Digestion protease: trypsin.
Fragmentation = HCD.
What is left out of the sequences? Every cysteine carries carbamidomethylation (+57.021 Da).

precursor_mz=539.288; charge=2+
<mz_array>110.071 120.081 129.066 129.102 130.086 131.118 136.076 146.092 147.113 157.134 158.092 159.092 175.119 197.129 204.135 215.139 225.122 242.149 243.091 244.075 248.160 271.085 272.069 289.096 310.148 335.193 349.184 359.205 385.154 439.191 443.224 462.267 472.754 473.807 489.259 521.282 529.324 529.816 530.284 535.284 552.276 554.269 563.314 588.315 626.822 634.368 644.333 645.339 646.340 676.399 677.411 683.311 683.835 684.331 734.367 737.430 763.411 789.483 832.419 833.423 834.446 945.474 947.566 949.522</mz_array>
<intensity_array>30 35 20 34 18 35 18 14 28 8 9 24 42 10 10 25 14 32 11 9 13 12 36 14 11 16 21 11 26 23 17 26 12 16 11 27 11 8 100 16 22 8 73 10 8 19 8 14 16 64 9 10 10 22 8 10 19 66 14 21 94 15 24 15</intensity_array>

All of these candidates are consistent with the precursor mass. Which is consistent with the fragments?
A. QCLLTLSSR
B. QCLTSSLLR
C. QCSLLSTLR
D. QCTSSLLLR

A (QCLLTLSSR). Totals of matched b and y ions: 8 for A, 5 for B, 4 for C and 4 for D.

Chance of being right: 0.99
Fragment annotation: 175.119 [y1], 349.184 [y3], 462.267 [y4], 563.314 [y5], 676.399 [y6], 789.483 [y7], 949.522 [y8], 289.096 [b2], 158.092 [y1-NH3], 271.085 [b2-H2O], 272.069 [b2-NH3], 385.154 [b3-NH3], 530.284 [p-H2O++]
Likely also present: LQAEIFQAR, charge 2, m/z 538.30; its peaks: 242.149 [b2], 521.282 [y4], 634.368 [y5], 763.411 [y6], 834.446 [y7]